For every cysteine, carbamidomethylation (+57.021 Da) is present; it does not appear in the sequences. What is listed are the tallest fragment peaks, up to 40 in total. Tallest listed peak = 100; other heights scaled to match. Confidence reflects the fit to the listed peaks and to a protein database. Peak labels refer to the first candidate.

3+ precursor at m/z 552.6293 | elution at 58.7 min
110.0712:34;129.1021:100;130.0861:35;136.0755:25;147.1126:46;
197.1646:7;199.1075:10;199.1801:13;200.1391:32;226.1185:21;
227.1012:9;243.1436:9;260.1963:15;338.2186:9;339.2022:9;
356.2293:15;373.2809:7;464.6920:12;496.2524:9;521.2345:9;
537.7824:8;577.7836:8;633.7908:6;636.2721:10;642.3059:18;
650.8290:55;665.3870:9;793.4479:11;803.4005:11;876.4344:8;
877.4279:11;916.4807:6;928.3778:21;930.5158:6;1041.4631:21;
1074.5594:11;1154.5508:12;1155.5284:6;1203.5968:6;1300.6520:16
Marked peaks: 110.0712 -> imm. H, 129.1021 -> y1-H2O, 130.0861 -> y1-NH3, 136.0755 -> imm. Y, 147.1126 -> y1, 199.1075 -> int PE-CO, 226.1185 -> b2-NH3, 227.1012 -> int PE, 243.1436 -> b2, 260.1963 -> y2, 338.2186 -> b3-H2O, 339.2022 -> b3-NH3, 356.2293 -> b3, 373.2809 -> y3, 496.2524 -> b9^2+, 537.7824 -> y9^2+, 577.7836 -> b10^2+, 633.7908 -> b11-NH3^2+, 636.2721 -> int PEGSHQ, 642.3059 -> b11^2+, 650.8290 -> y11^2+, 665.3870 -> y5, 793.4479 -> y6, 930.5158 -> y7, 1074.5594 -> y9, 1154.5508 -> b10, 1203.5968 -> y10, 1300.6520 -> y11
Top hit: KNIPEGSHQYELLK
ID confidence: 0.99
PTMs: none; Formula: C74H118N20O23; Calculated mass: 1654.8679 Da; Explained intensity: 77%; Backbone bonds with an ion: 11 of 13; Measured neutral mass: 1654.866 Da; Order not fixed by the main ion series: K1-N2, G6-S7

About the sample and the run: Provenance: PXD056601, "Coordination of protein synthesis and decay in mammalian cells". Material from Mus musculus was analysed. Cleaved with trypsin. MS instrument: Orbitrap Exploris 480 | fragmentation: HCD.